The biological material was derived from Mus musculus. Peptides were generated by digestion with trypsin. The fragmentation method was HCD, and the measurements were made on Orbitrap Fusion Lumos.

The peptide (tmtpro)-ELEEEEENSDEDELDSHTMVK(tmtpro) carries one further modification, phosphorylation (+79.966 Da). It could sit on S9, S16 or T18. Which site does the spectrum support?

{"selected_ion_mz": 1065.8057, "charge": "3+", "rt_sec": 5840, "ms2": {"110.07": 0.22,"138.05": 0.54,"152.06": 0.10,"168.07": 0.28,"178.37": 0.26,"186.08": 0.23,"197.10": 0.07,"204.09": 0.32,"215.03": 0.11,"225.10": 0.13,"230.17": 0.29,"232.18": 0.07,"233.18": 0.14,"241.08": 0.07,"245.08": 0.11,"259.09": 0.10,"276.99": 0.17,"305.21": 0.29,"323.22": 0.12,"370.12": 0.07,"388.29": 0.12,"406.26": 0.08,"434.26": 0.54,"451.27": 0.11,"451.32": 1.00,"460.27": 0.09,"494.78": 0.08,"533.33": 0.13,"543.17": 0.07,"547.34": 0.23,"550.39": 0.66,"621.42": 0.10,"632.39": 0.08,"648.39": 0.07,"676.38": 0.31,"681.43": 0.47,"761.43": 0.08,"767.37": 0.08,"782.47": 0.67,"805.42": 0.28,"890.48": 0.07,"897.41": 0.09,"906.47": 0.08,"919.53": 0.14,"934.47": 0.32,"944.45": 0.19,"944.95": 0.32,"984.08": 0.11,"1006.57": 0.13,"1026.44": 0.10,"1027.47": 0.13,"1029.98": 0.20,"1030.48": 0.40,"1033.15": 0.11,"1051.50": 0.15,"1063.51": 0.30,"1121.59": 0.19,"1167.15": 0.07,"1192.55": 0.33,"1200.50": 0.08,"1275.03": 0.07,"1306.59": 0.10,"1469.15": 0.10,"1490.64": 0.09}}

ion(s): y6 at 1006.57 and y7 at 1121.59 | fits: S9 | does not fit: S16. There is a fit between y4 at 782.47, y5 at 919.53 and y7 at 1121.59 and S9, and none between y4 at 782.47, y5 at 919.53 and y7 at 1121.59 and T18. The site turns out to be S9: (tmtpro)-ELEEEEENS(ph)DEDELDSHTMVK(tmtpro).

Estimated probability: 0.99
Fragment ions:
- y1, 451.32
- y2, 550.39
- y3, 681.43
- y4, 782.47
- y5, 919.53
- y5++, 460.27
- y6, 1006.57
- y7, 1121.59
- b1, 434.26
- b2, 547.34
- b3, 676.38
- b4, 805.42
- b5, 934.47
- b6, 1063.51
- b7, 1192.55
- b8, 1306.59
- y5-H2O++, 451.27
- y6-H2O++, 494.78
- b10-H3PO4, 1490.64
- a1, 406.26
- a3, 648.39
- a5, 906.47
- p-H3PO4+++, 1033.15
- internal-SH-CO, 197.10
- internal-SH, 225.10
- internal-EE-H2O, 241.08
- internal-DE, 245.08
- internal-EE, 259.09
- H immonium, 110.07
- whole tag, 305.21